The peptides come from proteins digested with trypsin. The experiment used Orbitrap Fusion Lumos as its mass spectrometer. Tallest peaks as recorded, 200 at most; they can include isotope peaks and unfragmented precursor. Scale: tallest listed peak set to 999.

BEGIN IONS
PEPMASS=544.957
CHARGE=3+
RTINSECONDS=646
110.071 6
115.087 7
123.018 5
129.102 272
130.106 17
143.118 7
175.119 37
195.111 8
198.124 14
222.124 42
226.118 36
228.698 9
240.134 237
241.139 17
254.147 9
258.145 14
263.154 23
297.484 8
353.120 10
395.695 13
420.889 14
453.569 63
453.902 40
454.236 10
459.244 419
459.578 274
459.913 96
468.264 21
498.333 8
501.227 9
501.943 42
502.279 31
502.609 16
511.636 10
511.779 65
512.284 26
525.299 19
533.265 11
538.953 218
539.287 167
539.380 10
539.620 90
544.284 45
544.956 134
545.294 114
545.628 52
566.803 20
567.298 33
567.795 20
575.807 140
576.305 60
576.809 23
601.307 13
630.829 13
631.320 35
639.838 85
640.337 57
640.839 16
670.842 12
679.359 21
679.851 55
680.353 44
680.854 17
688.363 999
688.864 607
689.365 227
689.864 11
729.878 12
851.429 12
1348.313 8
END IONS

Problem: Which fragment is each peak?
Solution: 110.071 = immonium H; 175.119 = y1; 198.124 = int(PQ-28); 226.118 = int(PQ); 240.134 = b2-18; 241.139 = b2-18 isotope; 258.145 = b2; 263.154 = y4^2; 459.244 = y12^3; 459.578 = y12^3 isotope; 459.913 = y12^3 2nd isotope; 468.264 = y8^2; 501.943 = y13^3; 502.279 = y13^3 isotope; 502.609 = y13^3 2nd isotope; 511.779 = y9^2; 512.284 = y9^2 isotope; 525.299 = y4; 538.953 = prec-18^3; 539.287 = prec-18^3 isotope; 539.620 = prec-18^3 2nd isotope; 544.956 = prec^3; 545.294 = prec^3 isotope; 545.628 = prec^3 2nd isotope; 566.803 = y10-18^2; 567.298 = y10-17^2; 567.795 = y10-17^2 isotope; 575.807 = y10^2; 576.305 = y10^2 isotope; 576.809 = y10^2 2nd isotope; 630.829 = y11-18^2; 631.320 = y11-17^2; 639.838 = y11^2; 640.337 = y11^2 isotope; 640.839 = y11^2 2nd isotope; 679.359 = y12-18^2; 679.851 = y12-17^2; 680.353 = y12-17^2 isotope; 680.854 = y12-17^2 2nd isotope; 688.363 = y12^2; 688.864 = y12^2 isotope; 689.365 = y12^2 2nd isotope; 689.864 = y12^2 3rd isotope; 729.878 = b13^2

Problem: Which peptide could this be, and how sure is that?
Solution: EKPQQSPAIEHGRR
Confidence: high, 99%